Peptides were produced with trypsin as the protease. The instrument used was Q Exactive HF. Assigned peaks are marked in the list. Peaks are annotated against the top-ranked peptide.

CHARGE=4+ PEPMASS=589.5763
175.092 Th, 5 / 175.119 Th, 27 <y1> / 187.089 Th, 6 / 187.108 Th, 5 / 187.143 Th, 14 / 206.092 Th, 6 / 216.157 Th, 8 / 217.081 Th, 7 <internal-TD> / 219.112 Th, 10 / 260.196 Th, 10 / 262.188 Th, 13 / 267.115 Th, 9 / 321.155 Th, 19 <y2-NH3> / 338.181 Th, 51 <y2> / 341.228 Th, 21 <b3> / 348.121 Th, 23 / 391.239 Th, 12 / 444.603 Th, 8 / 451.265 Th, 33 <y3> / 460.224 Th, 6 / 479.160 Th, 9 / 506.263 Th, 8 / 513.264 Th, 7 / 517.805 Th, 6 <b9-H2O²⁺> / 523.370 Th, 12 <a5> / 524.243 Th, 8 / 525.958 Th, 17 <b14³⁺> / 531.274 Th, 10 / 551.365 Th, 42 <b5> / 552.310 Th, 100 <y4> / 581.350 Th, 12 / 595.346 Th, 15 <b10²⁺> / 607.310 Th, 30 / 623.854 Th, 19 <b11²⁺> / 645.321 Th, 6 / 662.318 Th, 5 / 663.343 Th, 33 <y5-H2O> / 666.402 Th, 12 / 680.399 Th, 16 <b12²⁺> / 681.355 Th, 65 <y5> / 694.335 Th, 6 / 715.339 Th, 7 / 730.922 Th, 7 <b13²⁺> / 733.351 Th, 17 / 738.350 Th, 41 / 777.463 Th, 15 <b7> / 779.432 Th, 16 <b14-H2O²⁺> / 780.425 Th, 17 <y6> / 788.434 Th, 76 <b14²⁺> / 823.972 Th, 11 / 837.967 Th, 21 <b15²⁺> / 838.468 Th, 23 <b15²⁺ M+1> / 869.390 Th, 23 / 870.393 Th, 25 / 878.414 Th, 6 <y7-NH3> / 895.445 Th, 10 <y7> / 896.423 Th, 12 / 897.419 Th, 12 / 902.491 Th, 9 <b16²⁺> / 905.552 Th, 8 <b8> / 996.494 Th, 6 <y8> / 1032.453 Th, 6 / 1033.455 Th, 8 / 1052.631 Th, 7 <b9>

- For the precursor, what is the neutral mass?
  Applying (m/z − 1.00728) × 4 yields 2354.276 Da.

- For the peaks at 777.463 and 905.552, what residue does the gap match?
  Observed difference: 128.089. Matching residue: lysine (K). Residue mass: 128.095.

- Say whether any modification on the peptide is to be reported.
  No, none.

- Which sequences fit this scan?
  1. ALRPLPEKFHGLTDVETIYR	99%
Likely also present: AMKETTAYMMTDMLK (3+), giving y2 260.196, y3 391.239, b4 460.224, y4 506.263, y5 607.310, b6 662.318, b7 733.351, y6 738.350, y7 869.390, y8 1032.453